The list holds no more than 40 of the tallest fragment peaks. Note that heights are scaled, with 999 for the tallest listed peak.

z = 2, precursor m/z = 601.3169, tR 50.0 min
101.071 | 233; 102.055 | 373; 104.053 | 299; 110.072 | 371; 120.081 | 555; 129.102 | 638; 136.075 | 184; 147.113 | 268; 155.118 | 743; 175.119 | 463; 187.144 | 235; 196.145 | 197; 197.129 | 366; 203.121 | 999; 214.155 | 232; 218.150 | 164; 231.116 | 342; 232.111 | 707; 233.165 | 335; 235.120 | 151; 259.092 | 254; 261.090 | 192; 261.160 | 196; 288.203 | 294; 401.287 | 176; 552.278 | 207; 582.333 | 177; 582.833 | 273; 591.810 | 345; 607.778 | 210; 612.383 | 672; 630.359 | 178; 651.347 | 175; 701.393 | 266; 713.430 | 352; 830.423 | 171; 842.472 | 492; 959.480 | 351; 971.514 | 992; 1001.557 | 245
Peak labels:
* 175.119 = y1
* 288.203 = y2
* 401.287 = y3
* 612.383 = y5
* 713.430 = y6
* 842.472 = y7
* 971.514 = y8
* 231.116 = b2
* 203.121 = a2
* 102.055 = E immonium
* 104.053 = M immonium
First choice: VMEETPNILR 99%
Modifications: none
Chemical formula: C51H88N14O17S
Mass error: +1.7 ppm
Explained intensity: 39%
Bonds covered: 7 of 9
Neutral mass: 1200.619 Da
Order taken from the database: V1-M2, P6-N7

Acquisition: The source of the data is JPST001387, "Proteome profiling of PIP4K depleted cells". The sample is from Homo sapiens. Recorded for this sample: strain: U2OS; material: cells. For digestion, trypsin was used. Data acquired on Q Exactive.